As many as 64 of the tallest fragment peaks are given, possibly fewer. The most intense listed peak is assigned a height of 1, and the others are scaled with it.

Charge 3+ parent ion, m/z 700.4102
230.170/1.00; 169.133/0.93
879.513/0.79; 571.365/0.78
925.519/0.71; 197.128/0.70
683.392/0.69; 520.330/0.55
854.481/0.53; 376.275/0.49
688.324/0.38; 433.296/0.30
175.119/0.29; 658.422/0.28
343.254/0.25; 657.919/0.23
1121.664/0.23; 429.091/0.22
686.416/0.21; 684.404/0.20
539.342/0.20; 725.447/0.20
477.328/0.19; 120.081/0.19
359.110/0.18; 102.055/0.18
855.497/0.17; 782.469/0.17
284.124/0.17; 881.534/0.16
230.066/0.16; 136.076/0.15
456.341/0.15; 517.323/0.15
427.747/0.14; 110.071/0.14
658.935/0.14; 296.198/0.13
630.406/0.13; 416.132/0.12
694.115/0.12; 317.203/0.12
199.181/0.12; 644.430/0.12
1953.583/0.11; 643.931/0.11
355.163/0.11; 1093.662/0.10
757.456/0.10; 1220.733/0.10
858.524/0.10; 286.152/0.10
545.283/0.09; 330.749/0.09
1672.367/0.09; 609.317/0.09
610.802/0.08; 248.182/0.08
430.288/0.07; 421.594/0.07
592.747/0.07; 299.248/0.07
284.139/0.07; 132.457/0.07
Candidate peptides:
1. [+229.1629]-LLDPGEAPVVPVYSGK[+229.1629] - 99%
PTMs: a TMT 6/10/11-plex tag on the N-terminus and a TMT 6/10/11-plex tag on K16
Chemical formula: C92[13C]8H161N19[15N]2O27
Precursor error: +0.4 ppm
Intensity explained: 47%
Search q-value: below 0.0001
Organism: Rattus norvegicus
Neutral mass: 2098.209 Da
Residues whose order the peaks leave open: P4-G5, P8-V10, P11-V12
Assigned peaks:
- y1+, 376.275
- y2+, 433.296
- y3+, 520.330
- y4+, 683.392
- y6+, 879.513
- b1+, 343.254
- b2+, 456.341
- b3+, 571.365
- b5+, 725.447
- b6+, 854.481
- b7+, 925.519
- int PGE, 284.124
- int PVV, 296.198
- int PGEA, 355.163
- imm E, 102.055
- imm Y, 136.076
- whole tag, 230.170

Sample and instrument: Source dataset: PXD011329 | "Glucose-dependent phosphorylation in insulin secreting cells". Organism: Rattus norvegicus. Sample conditions: strain: INS-1E; material: cell lysate; medium: Krebs-Ringer bicarbonate HEPES buffer; multiplexed conditions: high glucose 16.7 mM and low glucose 2.5 mM at 5, 30 and 60 min. Proteins were cut into peptides with trypsin. What were the spectra measured on? LTQ Orbitrap Elite.